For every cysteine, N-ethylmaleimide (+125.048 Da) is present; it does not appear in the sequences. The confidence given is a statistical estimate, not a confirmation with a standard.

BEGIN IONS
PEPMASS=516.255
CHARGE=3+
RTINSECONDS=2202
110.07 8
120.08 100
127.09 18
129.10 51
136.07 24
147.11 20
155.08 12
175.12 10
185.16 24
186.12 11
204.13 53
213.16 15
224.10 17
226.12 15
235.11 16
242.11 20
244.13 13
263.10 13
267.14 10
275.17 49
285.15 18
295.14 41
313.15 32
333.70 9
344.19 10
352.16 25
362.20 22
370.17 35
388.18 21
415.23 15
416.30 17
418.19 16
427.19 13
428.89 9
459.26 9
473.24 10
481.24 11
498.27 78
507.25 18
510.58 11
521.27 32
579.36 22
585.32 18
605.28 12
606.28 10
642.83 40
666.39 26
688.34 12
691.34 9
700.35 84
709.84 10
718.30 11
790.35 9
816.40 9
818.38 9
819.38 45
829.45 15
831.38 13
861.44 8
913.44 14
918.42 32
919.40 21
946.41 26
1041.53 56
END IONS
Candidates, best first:
1) FDDKPDYSYLRK | secure
Modified residues: none; Molecular formula: C71H103N17O22; Share of listed intensity explained: 41%; Measured neutral mass: 1545.743 Da; Residues the ladder does not order: P5-D6, L10-R11
Peak annotations:
120.08: immonium F
129.10: y(1)-H2O
136.07: immonium Y
147.11: y(1)
235.11: a(2)
263.10: b(2)
333.70: y(5) 2+
415.23: y(6) 2+
416.30: y(3)
428.89: y(10) 3+
510.58: p-NH3 3+
521.27: y(8) 2+
579.36: y(4)
585.32: y(9) 2+
642.83: y(10) 2+
666.39: y(5)
691.34: y(11)-H2O 2+
700.35: y(11) 2+
718.30: b(6)
829.45: y(6)
1041.53: y(8)

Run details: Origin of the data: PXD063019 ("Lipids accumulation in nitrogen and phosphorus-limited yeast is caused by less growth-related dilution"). Species listed for the study: Yarrowia lipolytica and Rhodotorula toruloides. The sample: strain: IFO0880; material: cells; method: label-free data-dependent acquisition, Orbitrap Fusion Lumos. Digestion was done with trypsin. Dissociation method: HCD.